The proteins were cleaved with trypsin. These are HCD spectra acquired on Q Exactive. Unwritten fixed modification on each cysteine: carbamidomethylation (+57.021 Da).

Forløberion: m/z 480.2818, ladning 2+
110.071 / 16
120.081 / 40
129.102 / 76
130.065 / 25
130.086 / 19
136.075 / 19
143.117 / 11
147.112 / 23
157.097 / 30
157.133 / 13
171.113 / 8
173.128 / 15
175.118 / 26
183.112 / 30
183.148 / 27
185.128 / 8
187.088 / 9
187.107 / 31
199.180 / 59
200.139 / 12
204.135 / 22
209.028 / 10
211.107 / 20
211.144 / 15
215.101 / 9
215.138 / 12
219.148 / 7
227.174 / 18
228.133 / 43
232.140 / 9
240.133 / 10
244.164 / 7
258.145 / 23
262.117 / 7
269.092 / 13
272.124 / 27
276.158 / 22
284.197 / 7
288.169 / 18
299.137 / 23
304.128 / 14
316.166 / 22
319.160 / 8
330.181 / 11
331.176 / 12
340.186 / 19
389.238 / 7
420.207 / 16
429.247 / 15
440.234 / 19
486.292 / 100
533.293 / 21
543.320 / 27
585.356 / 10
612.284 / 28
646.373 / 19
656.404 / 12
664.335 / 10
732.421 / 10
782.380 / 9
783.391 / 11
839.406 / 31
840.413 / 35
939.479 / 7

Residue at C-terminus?
Lysine (K).

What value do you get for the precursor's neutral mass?
Using (m/z − 1.00728) × 2, the mass is 958.549 Da.

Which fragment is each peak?
imm. F (120.08); y1-18 (129.10); y1-17 (130.09); y1 (147.11); a2 (200.14); b2-17 (211.11); b2 (228.13); y2-18 (258.15); y2 (276.16); int(PIE) (340.19); y3 (389.24); y4 (486.29); y5 (585.36); y6 (732.42)

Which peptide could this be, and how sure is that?
LNFVPIEK 99%

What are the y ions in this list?
y1, y2, y3, y4, y5 and y6.

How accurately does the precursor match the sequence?
Error in ppm: +0.3 (calculated m/z 480.2817).